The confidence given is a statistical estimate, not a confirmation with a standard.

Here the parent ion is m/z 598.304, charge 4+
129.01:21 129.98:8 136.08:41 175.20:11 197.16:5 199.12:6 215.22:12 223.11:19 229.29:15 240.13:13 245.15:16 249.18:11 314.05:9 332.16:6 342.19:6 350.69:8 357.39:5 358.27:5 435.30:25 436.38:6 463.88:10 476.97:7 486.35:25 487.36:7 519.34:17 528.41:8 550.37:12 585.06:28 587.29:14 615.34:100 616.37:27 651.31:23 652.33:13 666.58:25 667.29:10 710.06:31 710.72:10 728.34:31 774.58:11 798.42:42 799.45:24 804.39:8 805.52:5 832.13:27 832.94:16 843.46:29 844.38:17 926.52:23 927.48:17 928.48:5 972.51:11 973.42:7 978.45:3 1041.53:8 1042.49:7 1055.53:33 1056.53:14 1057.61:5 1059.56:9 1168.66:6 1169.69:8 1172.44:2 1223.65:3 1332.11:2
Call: SRLEELDESYIEKFTDFLR - 99%
Elemental formula: C107H164N26O36
Calculated monoisotopic mass: 2389.1802 Da
Bonds covered: 15 of 18
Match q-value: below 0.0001
Organism: Homo sapiens
Observed mass: 2389.187 Da
Stretches of unproven order: S1-L3, F17-L18
Fragment assignments: 175.20 [y1] | 435.30 [y3] | 550.37 [y4] | 651.31 [y5] | 798.42 [y6] | 926.52 [y7] | 463.88 [y7++] | 1055.53 [y8] | 528.41 [y8++] | 1168.66 [y9] | 585.06 [y9++] | 666.58 [y10++] | 710.06 [y11++] | 774.58 [y12++] | 832.13 [y13++] | 357.39 [b3] | 486.35 [b4] | 615.34 [b5] | 728.34 [b6] | 843.46 [b7] | 972.51 [b8] | 1059.56 [b9] | 978.45 [b16++] | 1041.53 [b9-H2O] | 136.08 [imm(Y)] | 436.38 [y3 iso1] | 487.36 [b4 iso1] | 616.37 [b5 iso1] | 652.33 [y5 iso1] | 799.45 [y6 iso1] | 844.38 [b7 iso1] | 927.48 [y7 iso1] | 973.42 [b8 iso1] | 1056.53 [y8 iso1]

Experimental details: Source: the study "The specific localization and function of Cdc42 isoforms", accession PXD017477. Organism(s): Homo sapiens. Recorded for this sample: strain: HEK; material: cell lysate; extract: GFP-Trap immunoprecipitation, on-bead trypsin/LysC digest; time: 2 days after transfection. The digesting enzyme was trypsin. Instrument = Orbitrap Fusion; fragmentation = HCD. Fragments were measured at unit resolution, so match them within 0.5 m/z.